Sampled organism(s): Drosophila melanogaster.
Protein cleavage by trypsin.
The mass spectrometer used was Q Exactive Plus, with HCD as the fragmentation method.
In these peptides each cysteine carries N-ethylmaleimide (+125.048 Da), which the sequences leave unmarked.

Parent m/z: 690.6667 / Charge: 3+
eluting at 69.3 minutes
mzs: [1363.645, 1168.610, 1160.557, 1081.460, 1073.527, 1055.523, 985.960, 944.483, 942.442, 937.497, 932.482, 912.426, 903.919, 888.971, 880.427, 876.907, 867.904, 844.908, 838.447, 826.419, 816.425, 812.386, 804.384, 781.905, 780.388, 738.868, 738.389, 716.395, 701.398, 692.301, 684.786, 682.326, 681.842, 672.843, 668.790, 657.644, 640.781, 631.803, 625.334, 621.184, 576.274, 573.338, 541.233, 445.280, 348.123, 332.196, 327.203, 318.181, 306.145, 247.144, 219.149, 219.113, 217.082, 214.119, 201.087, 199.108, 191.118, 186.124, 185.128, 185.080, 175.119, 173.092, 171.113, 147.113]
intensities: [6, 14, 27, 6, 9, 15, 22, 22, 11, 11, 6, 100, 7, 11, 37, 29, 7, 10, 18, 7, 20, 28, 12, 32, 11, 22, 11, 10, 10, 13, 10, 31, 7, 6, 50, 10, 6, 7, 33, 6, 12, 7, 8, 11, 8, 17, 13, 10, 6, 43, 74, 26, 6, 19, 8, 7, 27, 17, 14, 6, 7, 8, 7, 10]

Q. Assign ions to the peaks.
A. 175.12: y1, 219.15: a2, 247.14: b2, 318.18: b3, 348.12: internal-AEM(ox), 576.27: y5, 631.80: y11^2, 657.64: y17^3, 682.33: y12^2, 738.87: y13^2, 780.39: y14-CH4SO^2, 804.38: y7, 812.39: y14^2, 844.91: y15-CH4SO^2, 867.90: y15-H2O^2, 876.91: y15^2, 880.43: y16-CH4SO^2, 903.92: y16-NH3^2, 912.43: y16^2, 932.48: y8, 985.96: y17^2, 1363.65: y12

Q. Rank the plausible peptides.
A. VFAEM(ox)ITNTDKLDNASER
Confidence in the match: near certain, 99%